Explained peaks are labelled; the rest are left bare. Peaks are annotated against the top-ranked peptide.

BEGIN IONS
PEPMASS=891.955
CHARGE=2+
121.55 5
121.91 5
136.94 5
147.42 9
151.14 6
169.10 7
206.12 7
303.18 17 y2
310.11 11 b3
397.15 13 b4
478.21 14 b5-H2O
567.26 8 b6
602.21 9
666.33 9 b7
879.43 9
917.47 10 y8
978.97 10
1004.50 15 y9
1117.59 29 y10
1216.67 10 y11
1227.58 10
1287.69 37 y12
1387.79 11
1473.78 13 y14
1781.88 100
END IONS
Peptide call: DGHSVAVLSGELTVDQR 99%
Monoisotopic mass: 1781.8908 Da
Bond coverage: 8 of 16
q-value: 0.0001
Protein's organism: Trichoplusia ni
Stretches of unproven order: D1-H3, G10-D15, Q16-R17

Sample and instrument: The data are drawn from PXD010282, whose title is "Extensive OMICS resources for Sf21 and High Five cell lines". The study's record names Spodoptera frugiperda and Trichoplusia ni. Peptides were produced with trypsin as the protease. Multiply charged fragments may be listed at their singly charged m/z, since the data were charge-deconvoluted.